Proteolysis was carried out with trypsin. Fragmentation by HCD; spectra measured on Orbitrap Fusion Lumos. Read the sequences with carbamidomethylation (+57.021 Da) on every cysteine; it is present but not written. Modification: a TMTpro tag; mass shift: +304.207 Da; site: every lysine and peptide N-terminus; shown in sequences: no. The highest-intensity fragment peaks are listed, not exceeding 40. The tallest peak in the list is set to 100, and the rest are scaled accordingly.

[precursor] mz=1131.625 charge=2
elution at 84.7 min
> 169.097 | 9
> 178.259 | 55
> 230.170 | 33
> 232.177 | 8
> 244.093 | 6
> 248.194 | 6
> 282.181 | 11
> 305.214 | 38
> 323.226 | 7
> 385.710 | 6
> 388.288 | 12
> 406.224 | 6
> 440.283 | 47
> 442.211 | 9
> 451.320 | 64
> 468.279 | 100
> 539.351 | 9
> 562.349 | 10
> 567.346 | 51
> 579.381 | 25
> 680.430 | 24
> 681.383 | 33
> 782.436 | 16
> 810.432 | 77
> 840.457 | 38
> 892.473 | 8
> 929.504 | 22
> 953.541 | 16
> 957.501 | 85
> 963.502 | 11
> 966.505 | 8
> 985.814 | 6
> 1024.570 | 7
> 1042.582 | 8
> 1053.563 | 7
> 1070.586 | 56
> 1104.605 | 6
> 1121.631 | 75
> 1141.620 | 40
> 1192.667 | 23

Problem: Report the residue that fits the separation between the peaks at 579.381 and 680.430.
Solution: The two peaks differ by 101.049; this matches threonine (T), residue mass 101.048.

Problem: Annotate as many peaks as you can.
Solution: internal-AP = 169.097 | internal-NE = 244.093 | internal-LAP = 282.181 | cleaved tag = 305.214 | a1 = 440.283 | internal-PALC = 442.211 | y1 = 451.320 | b1 = 468.279 | a2 = 539.351 | y2-NH3 = 562.349 | b2 = 567.346 | y2 = 579.381 | y3 = 680.430 | b3 = 681.383 | y11-H2O++ = 782.436 | b4 = 810.432 | y4 = 840.457 | a5 = 929.504 | y5 = 953.541 | b5 = 957.501 | y6 = 1024.570 | a6 = 1042.582 | b6-NH3 = 1053.563 | b6 = 1070.586 | y7-NH3 = 1104.605 | y7 = 1121.631 | b7 = 1141.620 | y8 = 1192.667

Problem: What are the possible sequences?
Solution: YVNEFLAPALCTQK
Confidence: 0.99

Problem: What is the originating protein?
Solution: phosphopyruvate hydratase (Eno1, B0QZL1), residues 68 to 81.

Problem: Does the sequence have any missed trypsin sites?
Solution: None present.